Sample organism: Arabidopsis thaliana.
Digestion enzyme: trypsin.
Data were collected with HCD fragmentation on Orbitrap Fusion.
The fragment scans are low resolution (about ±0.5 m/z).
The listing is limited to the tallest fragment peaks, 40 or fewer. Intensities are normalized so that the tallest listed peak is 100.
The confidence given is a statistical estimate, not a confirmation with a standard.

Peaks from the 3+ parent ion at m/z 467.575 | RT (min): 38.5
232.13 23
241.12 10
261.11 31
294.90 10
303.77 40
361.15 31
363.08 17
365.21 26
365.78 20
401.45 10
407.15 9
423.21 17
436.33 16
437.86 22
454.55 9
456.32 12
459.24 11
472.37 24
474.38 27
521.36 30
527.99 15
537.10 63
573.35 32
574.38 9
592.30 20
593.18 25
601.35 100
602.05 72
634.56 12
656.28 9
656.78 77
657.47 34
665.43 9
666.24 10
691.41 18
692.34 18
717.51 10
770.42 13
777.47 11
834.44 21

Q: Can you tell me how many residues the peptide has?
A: Peptide length = 12 residues.

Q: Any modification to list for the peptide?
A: The answer is no.

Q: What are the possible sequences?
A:
1. AQEEVDRVLEGR - confident, 99%

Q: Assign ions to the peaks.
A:
232.13,y2+
361.15,y3+
365.21,y6++
401.45,y10+++
423.21,y7++
472.37,y8++
474.38,y4+
537.10,y9++
573.35,y5+
574.38,y5+ 13C
601.35,y10++
665.43,y11++